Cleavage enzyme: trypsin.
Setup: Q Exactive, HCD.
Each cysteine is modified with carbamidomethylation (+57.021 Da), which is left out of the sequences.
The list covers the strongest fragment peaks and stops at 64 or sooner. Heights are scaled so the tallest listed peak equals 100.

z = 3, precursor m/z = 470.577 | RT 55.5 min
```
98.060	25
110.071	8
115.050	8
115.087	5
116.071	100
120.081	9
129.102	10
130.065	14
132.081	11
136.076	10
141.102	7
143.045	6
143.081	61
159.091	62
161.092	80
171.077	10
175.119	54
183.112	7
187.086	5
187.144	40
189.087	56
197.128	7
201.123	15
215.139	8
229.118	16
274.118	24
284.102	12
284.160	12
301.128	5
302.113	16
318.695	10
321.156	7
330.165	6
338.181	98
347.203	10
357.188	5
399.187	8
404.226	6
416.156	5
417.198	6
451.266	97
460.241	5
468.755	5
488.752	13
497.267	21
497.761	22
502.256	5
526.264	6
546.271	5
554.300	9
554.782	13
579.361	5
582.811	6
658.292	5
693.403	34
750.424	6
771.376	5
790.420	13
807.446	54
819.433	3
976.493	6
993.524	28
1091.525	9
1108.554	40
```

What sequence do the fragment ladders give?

In neutral form, the 3+ precursor at m/z 470.577 has a mass of 1408.709 Da.

y series, read from the C-terminus, starting from water plus a proton (19.018):
y1 175.119: +156.101 = R
y2 338.181: +163.062 = Y
y3 451.266: +113.085 = L/I
y(n) 693.403: +242.137 = perhaps E + L/I, or K + N (order unknown)
y(n) 807.446: +114.043 = N
y(n) 993.524: +186.078 = W
y(n) 1108.554: +115.030 = D
MH+ - last y ion: 301.16 = a gap (residues unknown)

The b-ion series, read from the N-terminus, with a start of 1.007 (one proton):
b2 189.087: +188.080 = perhaps G + M, or S + T (order unknown)
b4 417.198: +228.111 = perhaps D + L/I, or E + V, or M + P (order unknown)

Between the cleavages of b 189.087 and y 1108.554, by the precursor mass: 113.08 = L/I

These steps get as far as [188.080 Da]LDWN[242.137 Da]LYR, leaving the gaps open. Any L could be I.

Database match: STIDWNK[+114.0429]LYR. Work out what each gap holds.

- ST: calculated 188.080, observed 188.080
- K[+114.0429]: calculated 242.138, observed 242.137
Total: 1408.710 Da calculated, 1408.709 Da from the precursor.

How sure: 99%
Identified fragments:
mz,ion
175.12,y_1 +R
338.18,y_2 +Y
451.27,y_3 +L
693.40,y_4 +K[+114.0429]
347.20,y_4 2+
807.45,y_5 +N
404.23,y_5 2+
993.52,y_6 +W
497.27,y_6 2+
1108.55,y_7 +D
554.78,y_7 2+
189.09,b_2 +ST
417.20,b_4 +ID
321.16,y_2-NH3
790.42,y_5-NH3
976.49,y_6-NH3
488.75,y_6-NH3 2+
1091.53,y_7-NH3
546.27,y_7-NH3 2+
171.08,b_2-H2O
284.16,b_3-H2O
399.19,b_4-H2O
161.09,a_2
187.14,int TI-CO
197.13,int TI-H2O
201.12,int ID-CO
215.14,int TI
229.12,int ID
274.12,int DW-CO
301.13,int WN
302.11,int DW
330.17,int TID
357.19,int NK[+114.0429]
416.16,int DWN
658.29,int DWNK[+114.0429]
136.08,imm Y
159.09,imm W